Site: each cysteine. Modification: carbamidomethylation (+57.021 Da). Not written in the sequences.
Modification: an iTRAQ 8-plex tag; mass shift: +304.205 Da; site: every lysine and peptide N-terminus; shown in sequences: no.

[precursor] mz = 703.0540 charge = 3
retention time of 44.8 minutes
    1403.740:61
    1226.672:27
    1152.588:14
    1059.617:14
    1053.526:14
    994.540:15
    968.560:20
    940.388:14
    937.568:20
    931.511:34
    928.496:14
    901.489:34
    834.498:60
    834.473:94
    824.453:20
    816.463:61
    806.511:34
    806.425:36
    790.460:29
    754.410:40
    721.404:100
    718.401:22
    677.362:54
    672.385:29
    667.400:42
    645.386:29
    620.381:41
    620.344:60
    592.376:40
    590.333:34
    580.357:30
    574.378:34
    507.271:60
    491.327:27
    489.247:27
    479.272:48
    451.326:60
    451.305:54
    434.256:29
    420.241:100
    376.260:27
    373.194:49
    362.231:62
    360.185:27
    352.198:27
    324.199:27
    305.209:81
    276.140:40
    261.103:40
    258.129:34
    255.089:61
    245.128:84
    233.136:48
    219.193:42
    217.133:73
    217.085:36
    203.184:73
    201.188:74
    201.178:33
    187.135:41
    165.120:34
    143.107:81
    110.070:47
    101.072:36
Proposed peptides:
1. DSLTLPFQFSSEK (99%)
PTMs: only the fixed ones | Monoisotopic mass: 2106.1458 Da | Precursor error: -2.7 ppm | Bonds covered: 10 of 12 | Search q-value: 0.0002 | Residues whose order the peaks leave open: P6-Q8
Assignments: 101.07: immonium Q, 420.24: b1, 451.33: y1, 479.27: a2, 507.27: b2, 580.36: y2, 620.34: b3, 667.40: y3, 721.40: b4, 754.41: y4, 816.46: b5-H2O, 834.50: b5, 901.49: y5

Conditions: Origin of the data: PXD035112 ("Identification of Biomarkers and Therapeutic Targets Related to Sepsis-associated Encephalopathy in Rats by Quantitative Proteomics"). This sample is of Rattus norvegicus origin. The study looks for brain proteins altered in sepsis-associated encephalopathy in a rat model. Rats got cecal ligation and puncture (CLP) or sham surgery, whole brains were taken 24 h later, and pooled brain lysates from both groups were compared by isobaric-labelled quantitative proteomics. Protease: trypsin. Instrument: TripleTOF 5600.